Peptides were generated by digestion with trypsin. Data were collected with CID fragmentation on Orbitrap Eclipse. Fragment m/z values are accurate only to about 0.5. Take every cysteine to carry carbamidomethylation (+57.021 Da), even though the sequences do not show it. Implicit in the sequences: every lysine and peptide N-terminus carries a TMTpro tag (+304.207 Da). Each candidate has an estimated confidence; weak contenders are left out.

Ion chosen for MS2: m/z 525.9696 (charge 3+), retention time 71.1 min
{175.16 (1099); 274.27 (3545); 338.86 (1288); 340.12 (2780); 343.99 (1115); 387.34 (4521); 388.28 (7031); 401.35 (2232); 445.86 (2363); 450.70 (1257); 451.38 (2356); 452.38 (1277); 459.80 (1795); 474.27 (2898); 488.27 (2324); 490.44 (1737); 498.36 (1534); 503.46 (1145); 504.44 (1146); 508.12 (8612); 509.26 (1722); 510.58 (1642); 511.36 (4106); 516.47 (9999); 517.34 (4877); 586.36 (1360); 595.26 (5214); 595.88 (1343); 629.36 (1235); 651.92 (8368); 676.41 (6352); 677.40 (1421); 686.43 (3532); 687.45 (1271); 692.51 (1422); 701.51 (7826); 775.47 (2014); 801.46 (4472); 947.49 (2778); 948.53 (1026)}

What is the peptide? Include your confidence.
IEEVDGLELVR
ID confidence: confident

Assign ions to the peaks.
y1 = 175.16 | y2 = 274.27 | y3 = 387.34 | y4 = 516.47 | y5 = 629.36 | y6 = 686.43 | y6(2+) = 343.99 | y7 = 801.46 | y7(2+) = 401.35 | y8(2+) = 450.70 | b3 = 676.41 | b3(2+) = 338.86 | b4 = 775.47 | b4(2+) = 388.28 | b5(2+) = 445.86 | b6 = 947.49 | b6(2+) = 474.27 | b8(2+) = 595.26 | b9(2+) = 651.92 | b10(2+) = 701.51 | y4-18 = 498.36 | b8-18(2+) = 586.36 | b10-18(2+) = 692.51 | b3 M+1 = 677.40 | y6 M+1 = 687.45 | b6 M+1 = 948.53